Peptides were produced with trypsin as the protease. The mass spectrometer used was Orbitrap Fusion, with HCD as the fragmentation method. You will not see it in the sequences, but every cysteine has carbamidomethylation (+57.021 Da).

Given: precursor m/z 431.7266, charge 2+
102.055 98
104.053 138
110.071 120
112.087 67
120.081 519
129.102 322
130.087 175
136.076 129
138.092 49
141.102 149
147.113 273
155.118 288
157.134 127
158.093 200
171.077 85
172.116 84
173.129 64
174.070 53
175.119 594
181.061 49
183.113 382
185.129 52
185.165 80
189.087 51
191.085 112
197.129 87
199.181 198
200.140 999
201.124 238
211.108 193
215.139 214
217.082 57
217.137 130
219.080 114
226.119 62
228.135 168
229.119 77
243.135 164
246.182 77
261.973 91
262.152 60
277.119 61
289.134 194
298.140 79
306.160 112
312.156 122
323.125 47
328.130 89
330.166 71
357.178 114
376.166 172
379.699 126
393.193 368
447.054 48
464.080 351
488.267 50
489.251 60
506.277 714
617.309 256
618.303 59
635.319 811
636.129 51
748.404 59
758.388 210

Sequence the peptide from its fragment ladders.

A neutral mass of 861.439 Da follows from the precursor at m/z 431.7266 with charge 2+.

y ladder from the C-terminus, baseline water + proton = 19.018:
y1 175.119: +156.101 = R
y2 306.160: +131.041 = M
y3 393.193: +87.033 = S
y4 506.277: +113.084 = L/I
y5 635.319: +129.042 = E
y6 748.404: +113.085 = L/I
From the last y ion to the intact peptide (MH+): 114.04 = N

The b ladder begins at 1.007 (a proton) and is read from the N-terminus:
b2 228.135: +227.128 = perhaps A + R, or L/I + N, or Q + V (order unknown)
b3 357.178: +129.043 = E

The peptide matched here is NLELSMR; its mass is calculated as 861.438 Da. The masses do not tell L from I, so that choice is not read from the ladders.

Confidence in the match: 99%
Annotation:
Imm-E	102.06
Imm-M	104.05
Imm-R-NH3	112.09
y1-NH3	158.09
internal-LS-CO	173.13
y1	175.12
internal-LS-H2O	183.11
internal-SM-CO	191.09
a2	200.14
internal-LS	201.12
b2-NH3	211.11
internal-LE-CO	215.14
internal-SM	219.08
b2	228.14
internal-LE	243.14
y2-NH3	289.13
y2	306.16
internal-ELS-H2O	312.16
internal-ELS	330.17
b3	357.18
y3-NH3	376.17
y3	393.19
y4-H2O	488.27
y4-NH3	489.25
y4	506.28
y5-H2O	617.31
y5	635.32
y6	748.40